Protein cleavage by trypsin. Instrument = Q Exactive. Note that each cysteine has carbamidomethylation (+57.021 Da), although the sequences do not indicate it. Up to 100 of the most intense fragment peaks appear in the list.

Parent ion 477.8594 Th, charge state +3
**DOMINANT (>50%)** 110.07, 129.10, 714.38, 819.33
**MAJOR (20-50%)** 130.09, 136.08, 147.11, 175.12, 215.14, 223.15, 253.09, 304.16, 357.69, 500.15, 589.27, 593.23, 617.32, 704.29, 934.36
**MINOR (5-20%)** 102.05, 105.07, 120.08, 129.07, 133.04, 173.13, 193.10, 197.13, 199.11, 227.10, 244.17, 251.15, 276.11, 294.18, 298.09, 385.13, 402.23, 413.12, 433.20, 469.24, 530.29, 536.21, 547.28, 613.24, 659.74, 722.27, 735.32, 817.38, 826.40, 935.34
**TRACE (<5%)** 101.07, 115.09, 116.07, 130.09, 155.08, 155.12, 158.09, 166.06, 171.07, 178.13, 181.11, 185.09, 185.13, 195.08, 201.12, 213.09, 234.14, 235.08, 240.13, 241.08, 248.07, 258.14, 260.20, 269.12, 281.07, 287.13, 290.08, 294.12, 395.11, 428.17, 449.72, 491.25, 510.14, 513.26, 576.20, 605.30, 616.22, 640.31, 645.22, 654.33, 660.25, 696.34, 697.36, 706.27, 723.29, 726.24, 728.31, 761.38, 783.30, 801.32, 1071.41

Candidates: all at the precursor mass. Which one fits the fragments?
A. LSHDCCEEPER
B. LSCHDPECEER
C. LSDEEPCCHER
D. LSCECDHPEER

(B)
Per candidate, the matched b and y ions number 7 for A, 13 for B, 5 for C and 8 for D.

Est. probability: 0.99
Peak annotations: 175.12 = y1 +R, 304.16 = y2 +E, 433.20 = y3 +E, 593.23 = y4 +C, 722.27 = y5 +E, 819.33 = y6 +P, 934.36 = y7 +D, 1071.41 = y8 +H, 536.21 = y8^2, 616.22 = y9^2 +C, 659.74 = y10^2 +S, 201.12 = b2 +LS, 613.24 = b5 +CHD, 158.09 = y1-NH3, 287.13 = y2-NH3, 576.20 = y4-NH3, 801.32 = y6-H2O, 173.13 = a2, 385.13 = internal SCH, 413.12 = internal CHD, 500.15 = internal SCHD, 645.22 = internal PECEE, 102.05 = E immonium, 110.07 = H immonium, 133.04 = C(cam) immonium